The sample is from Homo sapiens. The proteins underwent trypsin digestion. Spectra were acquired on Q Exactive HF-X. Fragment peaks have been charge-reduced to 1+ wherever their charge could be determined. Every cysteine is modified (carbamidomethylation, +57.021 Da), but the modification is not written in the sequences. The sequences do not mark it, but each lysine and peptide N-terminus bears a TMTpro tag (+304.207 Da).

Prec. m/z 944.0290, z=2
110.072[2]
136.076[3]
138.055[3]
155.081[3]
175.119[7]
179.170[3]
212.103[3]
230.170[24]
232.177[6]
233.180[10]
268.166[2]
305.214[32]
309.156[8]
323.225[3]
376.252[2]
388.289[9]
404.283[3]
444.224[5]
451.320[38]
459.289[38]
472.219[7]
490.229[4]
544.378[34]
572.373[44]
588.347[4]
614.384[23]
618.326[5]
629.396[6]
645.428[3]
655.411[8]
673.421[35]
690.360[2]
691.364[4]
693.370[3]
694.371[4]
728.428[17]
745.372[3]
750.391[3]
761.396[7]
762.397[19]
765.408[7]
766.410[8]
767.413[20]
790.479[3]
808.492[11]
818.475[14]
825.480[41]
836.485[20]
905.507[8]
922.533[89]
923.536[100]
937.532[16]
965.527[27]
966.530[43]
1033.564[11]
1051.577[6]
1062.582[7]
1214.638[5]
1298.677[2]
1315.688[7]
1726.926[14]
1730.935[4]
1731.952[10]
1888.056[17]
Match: PGITYEPPNYK - firm, 99%
Mods: only the fixed ones; Error: -0.0 ppm; Intensity explained: 71%; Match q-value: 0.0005; From protein: Myosin-binding protein C, cardiac-type (MYBPC3, Q14896); Residues: 1163-1173; Species: Homo sapiens
Identified fragments:
451.320  y1
614.384  y2
728.428  y3
825.480  y4
922.533  y5
1051.577  y6
1214.638  y7
1315.688  y8
459.289  b2
572.373  b3
673.421  b4
836.485  b5
965.527  b6
1062.582  b7
905.507  y5-NH3
1033.564  y6-H2O
655.411  b4-H2O
818.475  b5-H2O
544.378  a3
645.428  a4
808.492  a5
937.532  a6
212.103  int PN
309.156  int PPN
472.219  int PPNY
136.076  Y immonium
305.214  intact tag
923.536  y5 isotope